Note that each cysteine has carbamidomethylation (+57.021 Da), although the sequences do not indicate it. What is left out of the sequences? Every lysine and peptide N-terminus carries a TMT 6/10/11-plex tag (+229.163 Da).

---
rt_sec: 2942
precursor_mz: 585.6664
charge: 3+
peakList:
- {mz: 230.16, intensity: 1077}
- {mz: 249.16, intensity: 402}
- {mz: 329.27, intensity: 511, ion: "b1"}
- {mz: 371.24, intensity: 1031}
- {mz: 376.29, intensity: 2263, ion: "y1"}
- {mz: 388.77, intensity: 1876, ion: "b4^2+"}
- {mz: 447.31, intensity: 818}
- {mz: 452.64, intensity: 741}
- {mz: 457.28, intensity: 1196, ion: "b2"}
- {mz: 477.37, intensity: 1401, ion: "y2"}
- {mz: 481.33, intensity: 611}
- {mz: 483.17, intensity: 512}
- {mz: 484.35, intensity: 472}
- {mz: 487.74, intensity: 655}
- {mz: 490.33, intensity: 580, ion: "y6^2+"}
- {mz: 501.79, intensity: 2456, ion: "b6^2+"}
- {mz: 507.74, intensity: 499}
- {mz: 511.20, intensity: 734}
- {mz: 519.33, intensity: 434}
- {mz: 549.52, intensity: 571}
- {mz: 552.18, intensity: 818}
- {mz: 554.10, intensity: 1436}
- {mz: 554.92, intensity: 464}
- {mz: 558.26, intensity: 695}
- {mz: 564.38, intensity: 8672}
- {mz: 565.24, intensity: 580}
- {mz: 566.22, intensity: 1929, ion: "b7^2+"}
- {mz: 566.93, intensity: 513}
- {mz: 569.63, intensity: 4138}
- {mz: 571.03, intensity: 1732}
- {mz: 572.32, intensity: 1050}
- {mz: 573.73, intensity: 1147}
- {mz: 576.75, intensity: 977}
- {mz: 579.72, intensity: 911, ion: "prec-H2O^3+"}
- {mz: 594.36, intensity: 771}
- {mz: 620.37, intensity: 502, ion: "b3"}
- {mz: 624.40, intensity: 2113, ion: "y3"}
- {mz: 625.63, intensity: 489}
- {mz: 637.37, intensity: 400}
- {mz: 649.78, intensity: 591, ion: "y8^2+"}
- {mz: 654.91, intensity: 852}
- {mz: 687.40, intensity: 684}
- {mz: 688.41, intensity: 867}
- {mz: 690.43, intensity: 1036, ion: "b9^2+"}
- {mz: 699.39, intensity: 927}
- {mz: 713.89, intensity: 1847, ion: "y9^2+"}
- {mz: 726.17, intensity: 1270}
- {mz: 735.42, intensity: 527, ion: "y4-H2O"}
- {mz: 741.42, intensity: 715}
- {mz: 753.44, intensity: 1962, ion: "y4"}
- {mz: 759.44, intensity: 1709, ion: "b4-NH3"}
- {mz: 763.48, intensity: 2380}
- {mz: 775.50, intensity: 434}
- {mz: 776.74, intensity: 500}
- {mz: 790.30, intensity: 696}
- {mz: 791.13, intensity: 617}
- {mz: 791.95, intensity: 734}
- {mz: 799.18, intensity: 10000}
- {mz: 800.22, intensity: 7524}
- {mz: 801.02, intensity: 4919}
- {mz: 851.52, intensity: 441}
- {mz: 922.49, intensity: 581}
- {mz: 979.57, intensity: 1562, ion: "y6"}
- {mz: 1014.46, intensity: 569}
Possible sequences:
1. VQYRPEEFTK, 0.99
Modifications: only the fixed ones; Chemical formula: C75[13C]8H129N17[15N]2O22; Monoisotopic mass: 1753.9769 Da; Precursor mass error: +0.3 ppm; Intensity explained: 27%; Backbone bonds with an ion: 8 of 9; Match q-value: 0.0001; Precursor neutral mass: 1753.977 Da; Residues whose order the peaks leave open: P5-E6

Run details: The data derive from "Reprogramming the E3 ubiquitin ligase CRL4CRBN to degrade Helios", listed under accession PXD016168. Source organism: Homo sapiens. Recorded for this sample: run type: fraction series; strain: Jurkat; material: cells; health: T-cell acute lymphoblastic leukemia cell line; time: 4 hours; tmt channels: vehicle (DMSO) x3, ALV1 1 µM, ALV2 1 µM; fraction: 3. Protein cleavage by trypsin. Spectra were acquired by CID fragmentation; the instrument was Orbitrap Fusion Lumos. Expect fragment mass errors of up to 0.5 m/z.